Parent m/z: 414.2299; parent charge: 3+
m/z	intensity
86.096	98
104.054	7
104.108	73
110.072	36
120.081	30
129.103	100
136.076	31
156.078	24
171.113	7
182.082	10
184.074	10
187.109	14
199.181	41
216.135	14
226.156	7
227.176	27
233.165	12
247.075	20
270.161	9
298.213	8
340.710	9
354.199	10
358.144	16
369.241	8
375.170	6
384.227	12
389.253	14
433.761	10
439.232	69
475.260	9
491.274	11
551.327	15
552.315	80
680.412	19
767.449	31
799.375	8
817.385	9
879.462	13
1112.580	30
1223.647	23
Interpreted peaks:
* 182.082 = y1
* 439.232 = y3
* 552.315 = y4
* 680.412 = y5
* 340.710 = y5(2+)
* 767.449 = y6
* 384.227 = y6(2+)
* 433.761 = y7(2+)
* 491.274 = y8(2+)
* 1112.580 = y9
* 375.170 = b3
* 358.144 = b3-NH3
* 187.109 = internal-VS
* 216.135 = internal-SK
* 247.075 = internal-MD
* 86.096 = imm L/I
* 104.054 = imm M
* 136.076 = imm Y
Best hit: KMDVSKITRY
ID confidence: 99%
Also possible: nothing close
Modified residues: none
Elemental formula: C54H93N15O16S
Calculated mass: 1239.6645 Da
Cleavages seen: 8 of 9
Protein: Zinc finger protein 644 (ZNF644, Q9H582)
Residues: 294-303
Taxon: Homo sapiens
Residues whose order the peaks leave open: T8-R9

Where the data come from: The sample was taken from Homo sapiens. Enzyme field: none; sample not digested. MS/MS acquired on orbitrap.